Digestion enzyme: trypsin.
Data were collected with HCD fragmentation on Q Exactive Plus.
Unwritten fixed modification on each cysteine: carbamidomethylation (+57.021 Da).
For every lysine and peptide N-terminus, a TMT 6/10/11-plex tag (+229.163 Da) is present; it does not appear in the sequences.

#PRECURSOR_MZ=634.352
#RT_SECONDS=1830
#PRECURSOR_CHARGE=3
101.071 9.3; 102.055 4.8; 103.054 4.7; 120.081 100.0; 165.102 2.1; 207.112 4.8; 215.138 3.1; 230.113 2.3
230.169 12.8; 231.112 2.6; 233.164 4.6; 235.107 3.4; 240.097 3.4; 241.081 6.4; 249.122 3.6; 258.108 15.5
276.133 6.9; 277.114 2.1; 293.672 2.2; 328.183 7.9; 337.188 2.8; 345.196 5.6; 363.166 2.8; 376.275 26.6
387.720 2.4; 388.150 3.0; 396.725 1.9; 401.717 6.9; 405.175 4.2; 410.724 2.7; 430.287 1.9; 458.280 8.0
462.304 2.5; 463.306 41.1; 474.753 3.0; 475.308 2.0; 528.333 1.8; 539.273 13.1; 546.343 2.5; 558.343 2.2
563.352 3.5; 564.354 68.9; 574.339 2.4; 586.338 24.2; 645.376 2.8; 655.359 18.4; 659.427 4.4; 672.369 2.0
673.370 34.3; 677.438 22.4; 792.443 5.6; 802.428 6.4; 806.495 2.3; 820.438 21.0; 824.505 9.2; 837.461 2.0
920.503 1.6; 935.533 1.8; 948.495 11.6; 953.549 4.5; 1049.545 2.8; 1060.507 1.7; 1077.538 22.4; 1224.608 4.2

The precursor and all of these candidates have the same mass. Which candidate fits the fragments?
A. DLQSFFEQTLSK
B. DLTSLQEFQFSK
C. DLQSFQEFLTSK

Option: C; peptide: DLQSFQEFLTSK. For the b and y ions, the match counts are 9 for A, 4 for B and 14 for C.

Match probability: 99%
Assignments: y1 = 376.275; y2 = 463.306; y3 = 564.354; y4 = 677.438; y5 = 824.505; y6 = 953.549; b1 = 345.196; b2 = 458.280; b3 = 586.338; b4 = 673.370; b5 = 820.438; b6 = 948.495; b7 = 1077.538; b8 = 1224.608; y3-18 = 546.343; y4-18 = 659.427; y5-18 = 806.495; y6-18 = 935.533; b4-18 = 655.359; b5-18 = 802.428; b7-17 = 1060.507; a2 = 430.287; a3 = 558.343; a4 = 645.376; a5 = 792.443; a6 = 920.503; a7 = 1049.545; int SF-28 = 207.112; int LT = 215.138; int QE-28 = 230.113; int SF = 235.107; int QE-18 = 240.097; int QE = 258.108; int FQ = 276.133; int QSF = 363.166; int FQE = 405.175; imm Q = 101.071; imm E = 102.055; imm F = 120.081; tag ion = 230.169